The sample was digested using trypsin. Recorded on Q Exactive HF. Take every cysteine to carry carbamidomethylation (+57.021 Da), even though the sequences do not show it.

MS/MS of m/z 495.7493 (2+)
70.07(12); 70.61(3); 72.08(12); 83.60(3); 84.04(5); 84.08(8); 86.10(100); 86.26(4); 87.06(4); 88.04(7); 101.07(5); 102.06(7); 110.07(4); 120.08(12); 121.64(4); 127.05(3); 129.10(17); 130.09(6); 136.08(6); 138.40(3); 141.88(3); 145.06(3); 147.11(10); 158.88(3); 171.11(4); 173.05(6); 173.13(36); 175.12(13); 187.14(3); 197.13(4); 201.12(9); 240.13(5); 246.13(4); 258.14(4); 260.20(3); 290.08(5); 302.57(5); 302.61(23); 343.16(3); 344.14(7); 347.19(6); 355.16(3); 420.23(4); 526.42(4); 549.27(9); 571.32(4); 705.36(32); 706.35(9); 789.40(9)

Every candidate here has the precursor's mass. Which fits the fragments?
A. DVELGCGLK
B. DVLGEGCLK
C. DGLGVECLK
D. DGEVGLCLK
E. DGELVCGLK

C (DGLGVECLK).

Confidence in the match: 99%
Fragment ions: imm(L/I) = 86.10; y6 = 705.36; y1-H2O = 129.10; imm(V) = 72.08; y1 = 147.11; y4 = 549.27; imm(K-NH3) = 84.08; a1 = 88.04; imm(E) = 102.06; y1-NH3 = 130.09; b2 = 173.05; internal EC = 290.08; imm(E-H2O) = 84.04; y3 = 420.23; a3 = 258.14; internal GL = 171.11; y2 = 260.20; b4 = 343.16; a2 = 145.06